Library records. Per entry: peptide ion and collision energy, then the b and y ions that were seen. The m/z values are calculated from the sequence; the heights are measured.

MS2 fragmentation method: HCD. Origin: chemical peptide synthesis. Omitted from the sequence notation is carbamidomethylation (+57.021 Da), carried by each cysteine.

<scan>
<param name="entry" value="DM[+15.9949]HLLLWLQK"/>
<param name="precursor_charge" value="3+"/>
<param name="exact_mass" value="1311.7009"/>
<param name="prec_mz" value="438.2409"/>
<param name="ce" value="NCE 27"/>
<mz>147.113 194.631 257.110 275.171 287.671 313.652 344.213 370.194 388.255 400.129 463.234 513.213 525.827 574.335 626.297 687.419 739.381 800.503 925.460</mz>
<rel>11 2 2 26 11 6 7 2 58 28 2 68 4 100 84 37 27 2 5</rel>
<assignment>"y1+" "y3++" "b4++" "y2+" "y4++" "b5++" "y5++" "b6++" "y3+" "b3+" "b7++" "b4+" "y8++" "y4+" "b5+" "y5+" "b6+" "y6+" "b7+"</assignment>
</scan>

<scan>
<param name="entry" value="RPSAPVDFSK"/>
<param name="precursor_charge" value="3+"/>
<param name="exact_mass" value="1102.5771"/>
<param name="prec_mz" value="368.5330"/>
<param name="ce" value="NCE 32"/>
<mz>147.113 234.145 254.161 255.145 341.193 346.684 381.213 412.230 496.240 509.283 595.309 692.361 723.378 763.398</mz>
<rel>15 29 11 2 20 8 20 100 25 1 15 6 1 1</rel>
<assignment>"y1+" "y2+" "b2+" "b5++" "b3+" "y6++" "y3+" "b4+" "y4+" "b5+" "y5+" "y6+" "b7+" "y7+"</assignment>
</scan>

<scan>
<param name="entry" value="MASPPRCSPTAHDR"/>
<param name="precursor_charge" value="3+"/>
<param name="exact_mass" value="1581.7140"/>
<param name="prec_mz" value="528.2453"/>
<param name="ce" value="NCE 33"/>
<mz>175.119 203.085 214.106 290.117 498.242 550.257 598.783 599.290 647.309 690.826 696.342 726.344</mz>
<rel>24 20 6 7 5 6 22 14 75 100 11 88</rel>
<assignment>"y1+" "b2+" "y3++" "b3+" "y4+" "y9++" "y10++" "y5+" "y11++" "y12++" "y6+" "y13++"</assignment>
</scan>

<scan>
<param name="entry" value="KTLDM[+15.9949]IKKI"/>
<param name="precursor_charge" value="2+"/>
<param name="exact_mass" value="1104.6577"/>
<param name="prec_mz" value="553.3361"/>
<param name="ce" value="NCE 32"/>
<mz>260.197 388.292 458.261 487.789 648.411 718.380 846.475 876.522 977.570</mz>
<rel>100 42 60 71 30 30 78 40 75</rel>
<assignment>"y2+" "y3+" "b4+" "b8++" "y5+" "b6+" "b7+" "y7+" "y8+"</assignment>
</scan>

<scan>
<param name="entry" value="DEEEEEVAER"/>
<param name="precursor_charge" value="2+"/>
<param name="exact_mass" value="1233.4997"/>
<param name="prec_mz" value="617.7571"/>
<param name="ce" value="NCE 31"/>
<mz>175.119 245.077 304.162 374.119 375.199 474.267 503.162 603.310 632.205 732.352 761.247 861.395 990.437</mz>
<rel>25 91 18 29 66 49 10 63 4 100 2 99 95</rel>
<assignment>"y1+" "b2+" "y2+" "b3+" "y3+" "y4+" "b4+" "y5+" "b5+" "y6+" "b6+" "y7+" "y8+"</assignment>
</scan>

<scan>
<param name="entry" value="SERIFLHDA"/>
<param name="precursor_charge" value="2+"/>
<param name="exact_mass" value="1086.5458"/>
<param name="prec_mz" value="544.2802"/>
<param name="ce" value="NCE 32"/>
<mz>205.082 217.082 317.171 342.141 373.183 436.243 442.243 455.225 486.267 499.756 602.293 633.336 715.377 746.420 871.478 883.478</mz>
<rel>6 2 1 22 5 3 27 3 5 50 2 21 1 100 1 8</rel>
<assignment>"y2+" "b2+" "b5++" "y3+" "b3+" "y7++" "b7++" "y4+" "b4+" "b8++" "y5+" "b5+" "y6+" "b6+" "y7+" "b7+"</assignment>
</scan>